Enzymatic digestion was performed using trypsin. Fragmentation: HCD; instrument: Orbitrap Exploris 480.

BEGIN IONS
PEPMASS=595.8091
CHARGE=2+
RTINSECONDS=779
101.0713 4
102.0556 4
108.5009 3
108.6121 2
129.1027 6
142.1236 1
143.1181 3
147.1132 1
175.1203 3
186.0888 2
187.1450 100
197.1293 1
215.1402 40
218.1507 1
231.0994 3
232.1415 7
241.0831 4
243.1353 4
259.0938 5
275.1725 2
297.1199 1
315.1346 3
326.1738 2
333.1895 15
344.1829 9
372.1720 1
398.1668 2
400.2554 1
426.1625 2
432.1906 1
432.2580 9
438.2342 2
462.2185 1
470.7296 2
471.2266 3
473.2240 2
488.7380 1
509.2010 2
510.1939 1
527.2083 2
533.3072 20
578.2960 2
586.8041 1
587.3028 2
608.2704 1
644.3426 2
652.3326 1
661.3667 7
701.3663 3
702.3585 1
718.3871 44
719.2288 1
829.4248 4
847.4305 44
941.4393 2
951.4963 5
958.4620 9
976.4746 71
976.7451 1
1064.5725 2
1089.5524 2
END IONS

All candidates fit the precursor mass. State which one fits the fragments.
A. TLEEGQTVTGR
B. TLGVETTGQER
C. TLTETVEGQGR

The peptide is TLEEGQTVTGR (A). The counts of b and y ions that match are 14 for A, 6 for B and 6 for C.

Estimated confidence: 99%
Annotated peaks: 101.07 -> immonium Q; 102.06 -> immonium E; 175.12 -> y1; 186.09 -> GQ internal; 187.15 -> a2; 197.13 -> b2-18; 215.14 -> b2; 231.10 -> EE-28 internal; 232.14 -> y2; 241.08 -> EE-18 internal; 243.14 -> LE internal; 259.09 -> EE internal; 326.17 -> b3-18; 333.19 -> y3; 344.18 -> b3; 432.26 -> y4; 473.22 -> b4; 488.74 -> y9^2+; 533.31 -> y5; 586.80 -> precursor-18^2+; 644.34 -> y6-17; 661.37 -> y6; 701.37 -> y7-17; 718.39 -> y7; 829.42 -> y8-18; 847.43 -> y8; 958.46 -> y9-18; 976.47 -> y9; 1089.55 -> y10